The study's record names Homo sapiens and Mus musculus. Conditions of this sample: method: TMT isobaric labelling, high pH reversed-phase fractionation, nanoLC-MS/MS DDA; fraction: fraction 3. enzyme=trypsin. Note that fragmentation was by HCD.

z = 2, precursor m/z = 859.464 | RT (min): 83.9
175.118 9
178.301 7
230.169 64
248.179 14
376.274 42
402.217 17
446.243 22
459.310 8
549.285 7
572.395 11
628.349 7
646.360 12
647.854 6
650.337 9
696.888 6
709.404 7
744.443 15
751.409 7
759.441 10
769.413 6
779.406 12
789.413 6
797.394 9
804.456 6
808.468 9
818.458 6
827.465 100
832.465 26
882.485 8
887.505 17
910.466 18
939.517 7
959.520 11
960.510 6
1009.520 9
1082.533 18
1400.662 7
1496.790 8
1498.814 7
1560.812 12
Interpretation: (tmt)-TDYGLMVFADK(tmt) (99%)
Formula: C73[13C]8H126N14[15N]2O22S; Calculated mass: 1716.9162 Da; Explained intensity: 32%; Cleavages seen: 5 of 10; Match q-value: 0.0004; Measured neutral mass: 1716.913 Da
Ions assigned:
ion	m/z
y1	376.274
y4	709.404
y5	808.468
y6	939.517
b2	446.243
b5	779.406
b6	910.466
b7	1009.520
tag ion	230.169